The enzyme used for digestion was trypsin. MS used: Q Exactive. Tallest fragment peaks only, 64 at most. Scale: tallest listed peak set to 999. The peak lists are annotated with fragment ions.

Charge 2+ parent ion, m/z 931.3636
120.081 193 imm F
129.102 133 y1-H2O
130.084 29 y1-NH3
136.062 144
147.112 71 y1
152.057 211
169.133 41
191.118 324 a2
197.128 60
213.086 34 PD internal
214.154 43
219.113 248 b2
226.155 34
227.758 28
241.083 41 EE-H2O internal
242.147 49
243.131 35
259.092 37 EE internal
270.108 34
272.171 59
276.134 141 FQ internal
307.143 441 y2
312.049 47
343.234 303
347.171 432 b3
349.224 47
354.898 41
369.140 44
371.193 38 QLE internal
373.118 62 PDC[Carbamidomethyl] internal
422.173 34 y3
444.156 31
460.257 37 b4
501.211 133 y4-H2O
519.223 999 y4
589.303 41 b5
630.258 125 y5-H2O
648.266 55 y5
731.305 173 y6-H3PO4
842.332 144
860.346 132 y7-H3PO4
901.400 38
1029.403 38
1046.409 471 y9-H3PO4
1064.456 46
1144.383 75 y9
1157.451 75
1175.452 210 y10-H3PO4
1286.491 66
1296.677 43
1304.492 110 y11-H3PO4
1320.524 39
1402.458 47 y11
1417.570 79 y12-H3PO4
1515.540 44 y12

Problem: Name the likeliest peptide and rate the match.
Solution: AFQLEEGEET[Phospho]EPDC[Carbamidomethyl]K
Reliability: near certain

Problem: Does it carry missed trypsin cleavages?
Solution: None present.